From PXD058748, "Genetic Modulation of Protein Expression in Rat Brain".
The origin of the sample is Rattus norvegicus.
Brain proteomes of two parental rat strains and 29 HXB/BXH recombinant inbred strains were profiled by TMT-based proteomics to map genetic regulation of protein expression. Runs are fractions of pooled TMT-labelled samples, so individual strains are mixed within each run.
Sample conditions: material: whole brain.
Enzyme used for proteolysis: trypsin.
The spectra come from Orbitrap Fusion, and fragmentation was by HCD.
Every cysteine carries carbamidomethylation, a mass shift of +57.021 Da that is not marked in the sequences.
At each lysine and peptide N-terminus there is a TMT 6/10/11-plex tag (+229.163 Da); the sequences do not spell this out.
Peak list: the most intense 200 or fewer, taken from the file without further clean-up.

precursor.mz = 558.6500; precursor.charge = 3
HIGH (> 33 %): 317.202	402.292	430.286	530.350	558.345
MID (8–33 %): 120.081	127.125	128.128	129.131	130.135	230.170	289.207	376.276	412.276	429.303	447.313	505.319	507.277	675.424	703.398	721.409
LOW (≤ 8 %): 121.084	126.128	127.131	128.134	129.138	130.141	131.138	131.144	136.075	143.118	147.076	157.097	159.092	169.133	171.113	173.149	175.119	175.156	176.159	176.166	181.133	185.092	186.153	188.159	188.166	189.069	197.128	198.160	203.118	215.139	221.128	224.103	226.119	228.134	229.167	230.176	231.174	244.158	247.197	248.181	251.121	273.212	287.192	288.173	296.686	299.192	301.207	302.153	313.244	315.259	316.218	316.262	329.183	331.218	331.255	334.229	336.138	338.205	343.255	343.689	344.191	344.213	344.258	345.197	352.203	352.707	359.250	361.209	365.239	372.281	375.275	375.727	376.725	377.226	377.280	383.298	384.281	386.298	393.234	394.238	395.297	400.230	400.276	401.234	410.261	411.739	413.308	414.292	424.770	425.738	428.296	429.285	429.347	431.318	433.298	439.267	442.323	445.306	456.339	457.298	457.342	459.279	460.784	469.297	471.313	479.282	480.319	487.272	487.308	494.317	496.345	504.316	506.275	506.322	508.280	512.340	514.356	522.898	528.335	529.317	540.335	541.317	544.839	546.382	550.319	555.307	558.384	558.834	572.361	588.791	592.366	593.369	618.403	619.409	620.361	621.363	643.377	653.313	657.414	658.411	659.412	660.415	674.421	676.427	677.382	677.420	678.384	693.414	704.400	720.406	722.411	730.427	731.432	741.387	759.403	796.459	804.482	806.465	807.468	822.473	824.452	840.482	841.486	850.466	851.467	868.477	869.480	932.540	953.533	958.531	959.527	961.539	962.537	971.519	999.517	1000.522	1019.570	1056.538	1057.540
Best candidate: YNITFMGLEK - 0.99
Monoisotopic mass: 1672.9264 Da; Error: +1.1 ppm; Measured neutral mass: 1672.928 Da; Stretches of unproven order: none
What each peak is: 230.170 [intact tag], 507.277 [b2], 505.319 [y2], 675.424 [y4], 376.276 [y1], 721.409 [b4], 127.125 [tag reporter], 703.398 [b4-H2O], 130.135 [tag reporter], 120.081 [imm(F)], 128.128 [tag reporter], 129.131 [tag reporter], 128.134 [tag reporter], 131.138 [tag reporter], 126.128 [tag reporter], 127.131 [tag reporter], 129.138 [tag reporter], 620.361 [b3], 130.141 [tag reporter], 131.144 [tag reporter], 868.477 [b5], 592.366 [a3], 1056.538 [b7], 393.234 [b1], 618.403 [y3], 806.465 [y5], 840.482 [a5], 487.308 [y2-H2O], 850.466 [b5-H2O], 365.239 [a1], 999.517 [b6], 506.322 [y2 M+1], 722.411 [b4 M+1], 676.427 [y4 M+1], 704.400 [b4-H2O M+1], 869.480 [b5 M+1], 508.280 [b2 M+1], 621.363 [b3 M+1], 693.414 [a4], 479.282 [a2], 953.533 [y6], 231.174 [intact tag M+1], 377.280 [y1 M+1], 1057.540 [b7 M+1], 136.075 [imm(Y)], 244.158 [y2-H2O(2+)], 851.467 [b5-H2O M+1], 593.369 [a3 M+1], 336.138 [int(FMG)], 657.414 [y4-H2O], 841.486 [a5 M+1], 971.519 [a6], 121.084 [imm(F) M+1], 807.468 [y5 M+1], 394.238 [b1 M+1], 329.183 [int(NIT)], 1000.522 [b6 M+1], 619.409 [y3 M+1], 302.153 [int(MGL)], 359.250 [y1-NH3]